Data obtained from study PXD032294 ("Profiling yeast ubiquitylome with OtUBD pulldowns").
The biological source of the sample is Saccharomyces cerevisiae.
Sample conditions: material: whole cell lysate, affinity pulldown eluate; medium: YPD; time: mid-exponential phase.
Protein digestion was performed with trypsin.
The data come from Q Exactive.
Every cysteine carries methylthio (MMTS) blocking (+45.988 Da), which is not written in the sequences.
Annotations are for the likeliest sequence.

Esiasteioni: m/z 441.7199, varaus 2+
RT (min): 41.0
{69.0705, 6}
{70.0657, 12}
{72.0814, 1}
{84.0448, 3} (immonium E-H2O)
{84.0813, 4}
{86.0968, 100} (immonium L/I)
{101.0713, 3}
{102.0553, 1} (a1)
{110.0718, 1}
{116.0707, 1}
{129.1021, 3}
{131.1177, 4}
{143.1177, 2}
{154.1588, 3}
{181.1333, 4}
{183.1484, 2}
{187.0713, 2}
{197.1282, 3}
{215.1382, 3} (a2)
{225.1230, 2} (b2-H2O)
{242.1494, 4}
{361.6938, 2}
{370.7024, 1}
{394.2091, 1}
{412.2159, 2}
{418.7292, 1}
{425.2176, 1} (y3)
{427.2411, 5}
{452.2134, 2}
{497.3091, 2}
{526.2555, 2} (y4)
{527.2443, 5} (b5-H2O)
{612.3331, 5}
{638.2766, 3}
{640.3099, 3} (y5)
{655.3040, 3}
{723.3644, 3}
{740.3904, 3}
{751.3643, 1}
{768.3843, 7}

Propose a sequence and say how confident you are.
ELNTSYR (probable, 90%)

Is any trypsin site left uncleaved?
No missed sites.

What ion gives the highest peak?
What appears at m/z 86.0968 is immonium L/I, namely the immonium ion of leucine or isoleucine.

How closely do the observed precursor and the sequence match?
Error +1.1 ppm vs. calculated m/z 441.7194.